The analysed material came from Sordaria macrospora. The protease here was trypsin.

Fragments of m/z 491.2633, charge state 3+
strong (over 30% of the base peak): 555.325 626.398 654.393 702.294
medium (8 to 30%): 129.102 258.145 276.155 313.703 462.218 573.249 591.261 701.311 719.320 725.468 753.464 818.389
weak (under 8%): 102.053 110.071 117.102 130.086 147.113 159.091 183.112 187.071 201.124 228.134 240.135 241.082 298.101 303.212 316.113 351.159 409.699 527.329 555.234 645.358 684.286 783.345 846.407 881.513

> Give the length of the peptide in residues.
The peptide has 13 residues.

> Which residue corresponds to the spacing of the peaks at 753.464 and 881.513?
The distance between the peaks is 128.049, which fits the residue mass of glutamine (Q), 128.059.

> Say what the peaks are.
147.113 y1 | 276.155 y2 | 462.218 y4 | 591.261 y5 | 719.320 y6 | 818.389 y7 | 409.699 y7++ | 555.325 b5 | 654.393 b6 | 753.464 b7 | 881.513 b8 | 129.102 y1-H2O | 130.086 y1-NH3 | 258.145 y2-H2O | 573.249 y5-H2O | 701.311 y6-H2O | 702.294 y6-NH3 | 351.159 y6-H2O++ | 527.329 a5 | 626.398 a6 | 725.468 a7 | 187.071 EG internal | 228.134 VQ internal | 298.101 EGE-H2O internal | 316.113 EGE internal

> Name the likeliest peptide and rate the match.
VRELGVVQEGEEK
Probability: 99%

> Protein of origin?
Riboflavin kinase (SMACR_06141, A0A8S8ZJ28), residues 218 to 230.

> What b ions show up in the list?
b5, b6, b7 and b8.